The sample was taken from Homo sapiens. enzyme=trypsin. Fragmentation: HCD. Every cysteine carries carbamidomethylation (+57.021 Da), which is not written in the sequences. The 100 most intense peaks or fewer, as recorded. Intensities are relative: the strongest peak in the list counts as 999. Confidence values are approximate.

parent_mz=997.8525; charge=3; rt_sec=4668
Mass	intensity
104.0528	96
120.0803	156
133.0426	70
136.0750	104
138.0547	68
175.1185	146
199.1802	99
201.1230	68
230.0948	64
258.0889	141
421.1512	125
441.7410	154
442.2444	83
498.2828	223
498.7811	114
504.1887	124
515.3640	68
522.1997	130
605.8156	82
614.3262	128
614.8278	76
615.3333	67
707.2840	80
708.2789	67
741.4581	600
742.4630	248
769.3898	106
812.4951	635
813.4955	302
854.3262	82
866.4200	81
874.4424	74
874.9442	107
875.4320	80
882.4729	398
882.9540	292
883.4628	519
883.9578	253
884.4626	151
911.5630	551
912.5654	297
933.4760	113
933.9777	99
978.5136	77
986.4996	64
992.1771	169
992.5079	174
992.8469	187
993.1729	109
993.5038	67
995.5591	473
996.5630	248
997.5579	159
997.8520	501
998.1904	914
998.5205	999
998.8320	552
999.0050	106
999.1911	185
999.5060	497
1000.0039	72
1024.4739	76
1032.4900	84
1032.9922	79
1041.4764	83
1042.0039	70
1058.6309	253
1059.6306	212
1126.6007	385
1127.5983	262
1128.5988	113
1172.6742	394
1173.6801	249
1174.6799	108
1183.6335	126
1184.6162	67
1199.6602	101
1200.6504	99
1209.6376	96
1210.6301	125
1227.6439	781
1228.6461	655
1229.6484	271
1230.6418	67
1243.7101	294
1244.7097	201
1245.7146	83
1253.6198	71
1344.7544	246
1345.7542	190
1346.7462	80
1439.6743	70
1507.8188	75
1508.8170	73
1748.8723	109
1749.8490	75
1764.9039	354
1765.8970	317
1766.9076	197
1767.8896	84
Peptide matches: {"QLRAENGLLMTPCYTANFVAPEVLKR": "98%"}
Modified residues: only the fixed ones
Formula: C132H215N37O38S2
Theoretical neutral mass: 2990.5470 Da
Mass error: -3.8 ppm
Intensity explained: 84%
Precursor neutral mass: 2990.536 Da
Annotated peaks: y1 at 175.1185; y4 at 515.3640; y6 at 741.4581; y7 at 812.4951; y8 at 911.5630; y9 at 1058.6309; y10 at 1172.6742; y11 at 1243.7101; y12 at 1344.7544; y13 at 1507.8188; y15 at 1764.9039; y15²⁺ at 882.9540; y16²⁺ at 933.4760; b7 at 769.3898; b8 at 882.4729; b8²⁺ at 441.7410; b9 at 995.5591; b9²⁺ at 498.2828; b10 at 1126.6007; b11 at 1227.6439; b11²⁺ at 614.3262; y15-NH3²⁺ at 874.4424; y22-NH3²⁺ at 1253.6198; b11-H2O at 1209.6376; b11-NH3 at 1210.6301; b11-NH3²⁺ at 605.8156; b18-NH3²⁺ at 1032.4900; p-NH3³⁺ at 992.1771; p³⁺ at 997.8520; int. PC-CO at 230.0948; int. PC at 258.0889; int. PCY at 421.1512; int. TPCY at 522.1997; M immonium at 104.0528; F immonium at 120.0803; C(cam) immonium at 133.0426; Y immonium at 136.0750; b8²⁺ isotope at 442.2444; b9²⁺ isotope at 498.7811; b11²⁺ isotope at 614.8278; b11²⁺ 2nd isotope at 615.3333; y6 isotope at 742.4630; y7 isotope at 813.4955; y15-NH3²⁺ isotope at 874.9442; y15²⁺ isotope at 883.4628; y15²⁺ 2nd isotope at 883.9578; y15²⁺ 3rd isotope at 884.4626; y8 isotope at 912.5654; y16²⁺ isotope at 933.9777; p-NH3³⁺ isotope at 992.5079; p-NH3³⁺ 2nd isotope at 992.8469; p-NH3³⁺ 3rd isotope at 993.1729; b9 isotope at 996.5630; b9 2nd isotope at 997.5579; p³⁺ isotope at 998.1904; p³⁺ 2nd isotope at 998.5205; b18-NH3²⁺ isotope at 1032.9922; y9 isotope at 1059.6306; b10 isotope at 1127.5983; b10 2nd isotope at 1128.5988; y10 isotope at 1173.6801; y10 2nd isotope at 1174.6799; b11 isotope at 1228.6461; b11 2nd isotope at 1229.6484; b11 3rd isotope at 1230.6418; y11 isotope at 1244.7097; y11 2nd isotope at 1245.7146; y12 isotope at 1345.7542; y12 2nd isotope at 1346.7462; y13 isotope at 1508.8170; y15 isotope at 1765.8970; y15 2nd isotope at 1766.9076